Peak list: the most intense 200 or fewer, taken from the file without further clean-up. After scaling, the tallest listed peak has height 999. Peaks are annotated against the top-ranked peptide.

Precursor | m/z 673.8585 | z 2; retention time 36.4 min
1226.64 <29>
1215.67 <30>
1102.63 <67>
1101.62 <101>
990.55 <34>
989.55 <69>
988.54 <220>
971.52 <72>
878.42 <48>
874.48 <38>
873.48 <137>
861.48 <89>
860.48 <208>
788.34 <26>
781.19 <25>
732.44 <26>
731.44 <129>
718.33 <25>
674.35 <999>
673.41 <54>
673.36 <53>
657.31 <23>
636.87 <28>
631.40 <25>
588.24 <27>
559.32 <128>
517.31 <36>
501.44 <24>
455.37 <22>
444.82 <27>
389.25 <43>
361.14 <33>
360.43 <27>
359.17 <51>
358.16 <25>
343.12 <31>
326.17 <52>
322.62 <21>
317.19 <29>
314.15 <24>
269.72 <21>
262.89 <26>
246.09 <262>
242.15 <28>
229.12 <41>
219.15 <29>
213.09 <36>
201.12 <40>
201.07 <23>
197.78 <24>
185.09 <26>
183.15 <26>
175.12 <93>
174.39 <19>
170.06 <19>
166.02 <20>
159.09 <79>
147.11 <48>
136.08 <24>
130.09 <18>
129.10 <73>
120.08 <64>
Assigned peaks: 175.12 (y1); 242.15 (internal IQ); 246.09 (b2); 359.17 (b3); 389.25 (y3); 517.31 (y4); 731.44 (y6); 732.44 (y6 iso1); 860.48 (y7); 861.48 (y7 iso1); 971.52 (y8-NH3); 988.54 (y8); 989.55 (y8 iso1); 990.55 (y8 iso2); 1101.62 (y9); 1102.63 (y9 iso1); 1215.67 (y10)
Candidate peptides:
#1 MNIQETIQTLR	confident, 99%
Mods: none | Calculated monoisotopic mass: 1345.7024 Da | Precursor mass error: +0.0 ppm | Share of listed intensity explained: 37% | Species: Flavobacterium johnsoniae | Order taken from the database: T6-I7, T9-L10

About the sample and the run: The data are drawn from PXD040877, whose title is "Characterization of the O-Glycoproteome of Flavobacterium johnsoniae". Sample from Flavobacterium johnsoniae UW101. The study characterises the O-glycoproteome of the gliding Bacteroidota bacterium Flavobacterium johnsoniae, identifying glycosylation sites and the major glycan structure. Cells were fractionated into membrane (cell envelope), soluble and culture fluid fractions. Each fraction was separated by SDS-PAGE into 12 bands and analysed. Conditions of this sample: strain: UW101; extract: SDS-PAGE gel bands, trypsin digest. Proteins were cut into peptides with trypsin. Acquisition instrument: Orbitrap Fusion Lumos.